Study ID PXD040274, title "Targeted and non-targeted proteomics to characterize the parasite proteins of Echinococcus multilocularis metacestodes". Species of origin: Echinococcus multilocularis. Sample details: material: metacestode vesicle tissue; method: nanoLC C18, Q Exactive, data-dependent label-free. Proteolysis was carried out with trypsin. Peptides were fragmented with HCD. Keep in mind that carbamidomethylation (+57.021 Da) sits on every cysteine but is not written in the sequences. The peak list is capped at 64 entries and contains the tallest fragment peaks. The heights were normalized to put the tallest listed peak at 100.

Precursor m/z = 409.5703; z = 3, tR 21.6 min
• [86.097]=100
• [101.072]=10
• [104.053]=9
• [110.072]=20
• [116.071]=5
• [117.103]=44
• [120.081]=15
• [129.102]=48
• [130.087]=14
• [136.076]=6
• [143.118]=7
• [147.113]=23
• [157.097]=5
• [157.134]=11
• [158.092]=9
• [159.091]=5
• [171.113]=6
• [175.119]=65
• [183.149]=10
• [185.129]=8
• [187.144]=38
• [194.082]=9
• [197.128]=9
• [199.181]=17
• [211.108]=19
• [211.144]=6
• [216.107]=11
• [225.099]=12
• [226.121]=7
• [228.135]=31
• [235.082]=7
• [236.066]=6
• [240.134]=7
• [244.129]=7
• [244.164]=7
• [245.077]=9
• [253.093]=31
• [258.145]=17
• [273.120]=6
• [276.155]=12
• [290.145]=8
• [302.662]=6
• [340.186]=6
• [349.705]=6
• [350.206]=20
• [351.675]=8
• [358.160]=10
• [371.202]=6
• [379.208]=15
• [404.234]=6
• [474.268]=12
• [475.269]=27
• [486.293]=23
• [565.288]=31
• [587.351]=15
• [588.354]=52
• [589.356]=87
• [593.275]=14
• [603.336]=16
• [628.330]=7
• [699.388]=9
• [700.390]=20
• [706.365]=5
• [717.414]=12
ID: LGVDKEVPIEK (90%)
Molecular formula: C55H95N13O18 | Theoretical neutral mass: 1225.6918 Da | Intensity explained: 22% | Cleavages seen: 4 of 10 | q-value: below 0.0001
Peak identities:
• [86.097]=100 (immonium L/I)
• [101.072]=10 (n/a)
• [104.053]=9 (n/a)
• [110.072]=20 (n/a)
• [116.071]=5 (n/a)
• [117.103]=44 (n/a)
• [120.081]=15 (n/a)
• [129.102]=48 (y1-H2O)
• [130.087]=14 (y1-NH3)
• [136.076]=6 (n/a)
• [143.118]=7 (a2)
• [147.113]=23 (y1)
• [157.097]=5 (n/a)
• [157.134]=11 (n/a)
• [158.092]=9 (n/a)
• [159.091]=5 (n/a)
• [171.113]=6 (b2)
• [175.119]=65 (n/a)
• [183.149]=10 (n/a)
• [185.129]=8 (n/a)
• [187.144]=38 (n/a)
• [194.082]=9 (n/a)
• [197.128]=9 (n/a)
• [199.181]=17 (n/a)
• [211.108]=19 (n/a)
• [211.144]=6 (n/a)
• [216.107]=11 (n/a)
• [225.099]=12 (n/a)
• [226.121]=7 (n/a)
• [228.135]=31 (n/a)
• [235.082]=7 (n/a)
• [236.066]=6 (n/a)
• [240.134]=7 (n/a)
• [244.129]=7 (n/a)
• [244.164]=7 (n/a)
• [245.077]=9 (n/a)
• [253.093]=31 (n/a)
• [258.145]=17 (y2-H2O)
• [273.120]=6 (n/a)
• [276.155]=12 (y2)
• [290.145]=8 (n/a)
• [302.662]=6 (n/a)
• [340.186]=6 (n/a)
• [349.705]=6 (n/a)
• [350.206]=20 (n/a)
• [351.675]=8 (n/a)
• [358.160]=10 (n/a)
• [371.202]=6 (n/a)
• [379.208]=15 (n/a)
• [404.234]=6 (n/a)
• [474.268]=12 (n/a)
• [475.269]=27 (n/a)
• [486.293]=23 (y4)
• [565.288]=31 (n/a)
• [587.351]=15 (n/a)
• [588.354]=52 (n/a)
• [589.356]=87 (n/a)
• [593.275]=14 (n/a)
• [603.336]=16 (n/a)
• [628.330]=7 (n/a)
• [699.388]=9 (n/a)
• [700.390]=20 (n/a)
• [706.365]=5 (n/a)
• [717.414]=12 (n/a)